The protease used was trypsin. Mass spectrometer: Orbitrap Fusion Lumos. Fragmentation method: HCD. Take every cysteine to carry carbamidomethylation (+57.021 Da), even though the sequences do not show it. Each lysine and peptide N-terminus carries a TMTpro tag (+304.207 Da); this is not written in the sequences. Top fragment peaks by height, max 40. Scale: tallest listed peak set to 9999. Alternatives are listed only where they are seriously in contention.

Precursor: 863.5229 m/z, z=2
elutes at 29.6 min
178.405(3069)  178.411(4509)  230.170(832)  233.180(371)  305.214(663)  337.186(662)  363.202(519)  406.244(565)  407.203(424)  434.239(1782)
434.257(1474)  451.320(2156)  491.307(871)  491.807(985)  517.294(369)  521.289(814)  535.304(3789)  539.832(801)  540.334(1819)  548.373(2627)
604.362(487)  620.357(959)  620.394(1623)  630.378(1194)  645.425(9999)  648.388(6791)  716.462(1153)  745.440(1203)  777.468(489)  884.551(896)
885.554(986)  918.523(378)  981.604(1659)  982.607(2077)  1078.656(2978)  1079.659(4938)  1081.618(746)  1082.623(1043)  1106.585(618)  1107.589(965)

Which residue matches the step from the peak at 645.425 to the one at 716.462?
Delta = 71.037; match: alanine (A) (residue mass 71.037).

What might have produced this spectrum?
ETLPPPAAPPK - 0.99

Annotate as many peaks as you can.
305.214 [cleaved tag]; 337.186 [internal PPAA]; 363.202 [internal PPPA]; 434.239 [internal PPPAA]; 434.257 [b1]; 451.320 [y1]; 491.307 [y7++]; 491.807 [y7++ isotope]; 517.294 [b2-H2O]; 535.304 [b2]; 539.832 [y8++]; 548.373 [y2]; 620.394 [a3]; 630.378 [b3-H2O]; 645.425 [y3]; 648.388 [b3]; 716.462 [y4]; 745.440 [b4]; 884.551 [y6]; 885.554 [y6 isotope]; 981.604 [y7]; 1078.656 [y8]; 1081.618 [b8]

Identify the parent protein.
Ras-associated and pleckstrin homology domains-containing protein 1 (RAPH1, Q70E73), residues 1016 to 1026.